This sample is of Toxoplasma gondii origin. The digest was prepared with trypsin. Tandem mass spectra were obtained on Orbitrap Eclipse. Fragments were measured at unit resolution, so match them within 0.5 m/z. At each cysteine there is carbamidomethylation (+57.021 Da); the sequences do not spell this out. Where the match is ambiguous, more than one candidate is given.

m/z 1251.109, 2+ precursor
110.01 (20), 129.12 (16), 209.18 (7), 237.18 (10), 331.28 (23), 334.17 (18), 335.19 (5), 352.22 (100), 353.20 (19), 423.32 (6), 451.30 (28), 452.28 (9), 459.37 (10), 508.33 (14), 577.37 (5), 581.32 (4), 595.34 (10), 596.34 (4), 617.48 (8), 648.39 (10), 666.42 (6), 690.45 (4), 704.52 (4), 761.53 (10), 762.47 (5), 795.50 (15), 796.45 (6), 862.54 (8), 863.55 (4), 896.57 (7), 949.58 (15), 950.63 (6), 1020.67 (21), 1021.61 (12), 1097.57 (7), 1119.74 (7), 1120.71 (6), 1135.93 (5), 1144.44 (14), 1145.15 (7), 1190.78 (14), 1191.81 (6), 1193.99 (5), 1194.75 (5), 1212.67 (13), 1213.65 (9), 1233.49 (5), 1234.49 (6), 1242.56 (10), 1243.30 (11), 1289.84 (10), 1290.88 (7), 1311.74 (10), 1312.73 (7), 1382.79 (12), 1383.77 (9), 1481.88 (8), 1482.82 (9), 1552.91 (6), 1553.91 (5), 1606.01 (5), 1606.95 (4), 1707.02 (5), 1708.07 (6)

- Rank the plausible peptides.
  DVHVGSAETSNDVAVASTGSGTKPSK (near certain, 99%)

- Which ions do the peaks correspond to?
  331.28 y3 | 459.37 y4 | 617.48 y6 | 704.52 y7 | 761.53 y8 | 862.54 y9 | 949.58 y10 | 1020.67 y11 | 1119.74 y12 | 1190.78 y13 | 1289.84 y14 | 1606.01 y17 | 1707.02 y18 | 1144.44 y24++ | 1193.99 y25++ | 352.22 b3 | 451.30 b4 | 508.33 b5 | 595.34 b6 | 666.42 b7 | 795.50 b8 | 896.57 b9 | 1097.57 b11 | 1212.67 b12 | 1311.74 b13 | 1382.79 b14 | 1481.88 b15 | 1552.91 b16 | 129.12 y1-H2O | 334.17 b3-H2O | 577.37 b6-H2O | 648.39 b7-H2O | 423.32 a4 | 110.01 H immonium | 353.20 b3 iso1 | 452.28 b4 iso1 | 596.34 b6 iso1 | 762.47 y8 iso1 | 796.45 b8 iso1 | 863.55 y9 iso1 | 950.63 y10 iso1 | 1021.61 y11 iso1 | 1120.71 y12 iso1 | 1191.81 y13 iso1 | 1213.65 b12 iso1 | 1290.88 y14 iso1 | 1312.73 b13 iso1 | 1383.77 b14 iso1 | 1482.82 b15 iso1 | 1553.91 b16 iso1 | 1606.95 y17 iso1 | 1708.07 y18 iso1

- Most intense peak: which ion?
  Peak at m/z 352.22, assigned b3: the first 3 residues (DVH), charge 1+.

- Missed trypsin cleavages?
  Zero missed sites.

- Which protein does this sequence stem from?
  Uncharacterized protein (TGME49_315610, A0A125YNL3), residues 85 to 110.

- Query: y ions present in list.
  y3, y4, y6, y7, y8, y9, y10, y11, y12, y13, y14, y17, y18, y24 and y25.